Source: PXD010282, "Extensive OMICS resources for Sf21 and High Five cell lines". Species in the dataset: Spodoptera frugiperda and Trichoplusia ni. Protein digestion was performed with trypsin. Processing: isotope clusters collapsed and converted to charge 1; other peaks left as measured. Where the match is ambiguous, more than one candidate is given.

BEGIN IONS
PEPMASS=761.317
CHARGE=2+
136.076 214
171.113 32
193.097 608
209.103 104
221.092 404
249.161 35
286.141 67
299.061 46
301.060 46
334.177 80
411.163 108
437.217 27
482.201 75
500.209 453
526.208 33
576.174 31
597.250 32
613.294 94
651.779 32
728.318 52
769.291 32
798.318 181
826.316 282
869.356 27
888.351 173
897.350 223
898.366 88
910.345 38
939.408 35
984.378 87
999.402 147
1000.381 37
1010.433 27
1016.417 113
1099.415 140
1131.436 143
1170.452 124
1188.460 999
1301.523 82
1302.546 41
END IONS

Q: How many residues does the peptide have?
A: Length: 14 residues.

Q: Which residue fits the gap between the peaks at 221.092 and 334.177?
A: Here the gap is 113.085, a match for leucine or isoleucine (L/I) with its residue mass of 113.084.

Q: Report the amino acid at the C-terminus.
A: A = alanine.

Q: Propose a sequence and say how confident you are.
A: GYIGDQC[Carbamidomethyl]DIHASDA
Confidence: 0.99

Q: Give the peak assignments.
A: y11 1188.460 | a2 193.097 | y5 500.209 | b2 221.092 | immonium Y 136.076 | y8 888.351 | y10 1131.436 | y11-H2O 1170.452 | y9 1016.417 | internal HASD 411.163 | internal HA 209.103 | y6 613.294 | b3 334.177 | y5-H2O 482.201 | internal IGD 286.141 | y7 728.318 | internal C[Carbamidomethyl]DIH 526.208 | internal IG 171.113 | internal DIHA 437.217

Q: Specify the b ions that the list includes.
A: b2 and b3.

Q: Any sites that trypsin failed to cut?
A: No, none.

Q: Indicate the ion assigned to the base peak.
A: It is y11 at m/z 1188.460: the last 11 residues (GDQCDIHASDA), charge 1+.

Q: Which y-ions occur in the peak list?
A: y5, y6, y7, y8, y9, y10 and y11.